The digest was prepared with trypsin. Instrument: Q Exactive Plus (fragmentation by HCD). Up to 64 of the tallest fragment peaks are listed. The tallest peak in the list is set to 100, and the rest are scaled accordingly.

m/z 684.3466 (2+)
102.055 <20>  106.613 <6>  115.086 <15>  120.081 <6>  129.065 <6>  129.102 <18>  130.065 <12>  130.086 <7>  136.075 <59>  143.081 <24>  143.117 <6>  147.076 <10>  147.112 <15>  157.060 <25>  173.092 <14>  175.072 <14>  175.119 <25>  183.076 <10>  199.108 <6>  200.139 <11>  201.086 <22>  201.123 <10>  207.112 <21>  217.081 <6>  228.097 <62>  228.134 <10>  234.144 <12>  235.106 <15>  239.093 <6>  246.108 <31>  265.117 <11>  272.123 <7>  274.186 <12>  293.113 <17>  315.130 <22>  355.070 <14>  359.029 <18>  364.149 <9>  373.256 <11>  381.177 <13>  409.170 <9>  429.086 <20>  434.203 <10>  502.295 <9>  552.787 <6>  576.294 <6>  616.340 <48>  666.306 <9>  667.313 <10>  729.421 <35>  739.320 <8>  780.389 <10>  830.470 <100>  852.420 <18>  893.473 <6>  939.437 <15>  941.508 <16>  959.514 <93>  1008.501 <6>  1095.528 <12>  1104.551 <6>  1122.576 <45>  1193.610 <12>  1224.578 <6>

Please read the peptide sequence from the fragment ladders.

A precursor at m/z 684.3466 with charge 2+ means a neutral mass of 1366.679 Da.

y series | from C-terminus | start H2O + H+ (19.018):
y1 175.119: +156.101 = R
y2 274.186: +99.067 = V
y3 373.256: +99.070 = V
y4 502.295: +129.039 = E
y5 616.340: +114.045 = N
y6 729.421: +113.081 = L/I
y7 830.470: +101.049 = T
y8 959.514: +129.044 = E
y9 1122.576: +163.062 = Y
y10 1193.610: +71.034 = A
End of the y ladder to MH+: 174.08 = tentatively S + S

The b-ion series, read from the N-terminus, with a start of 1.007 (one proton):
b2 175.072: +174.065 = tentatively S + S
b3 246.108: +71.036 = A
b4 409.170: +163.062 = Y

These steps get as far as [gap 174.065]AYETLNEVVR, leaving the gaps open. Any L could be I.

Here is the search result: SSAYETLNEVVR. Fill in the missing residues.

SS accounts for the 174.065 gap (calc. 174.064).
The peptide's calculated mass is 1366.673 Da.

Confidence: 0.99
Ions assigned: 102.055 (immonium E), 136.075 (immonium Y), 147.076 (a2), 157.060 (b2-H2O), 175.072 (b2), 175.119 (y1), 200.139 (internal LN-CO), 207.112 (internal AY-CO), 228.097 (b3-H2O), 228.134 (internal LN), 235.106 (internal AY), 246.108 (b3), 265.117 (internal YE-CO), 274.186 (y2), 293.113 (internal YE), 364.149 (internal AYE), 373.256 (y3), 381.177 (a4), 409.170 (b4), 502.295 (y4), 552.787 (y9-H2O++), 616.340 (y5), 729.421 (y6), 830.470 (y7), 941.508 (y8-H2O), 959.514 (y8), 1122.576 (y9), 1193.610 (y10)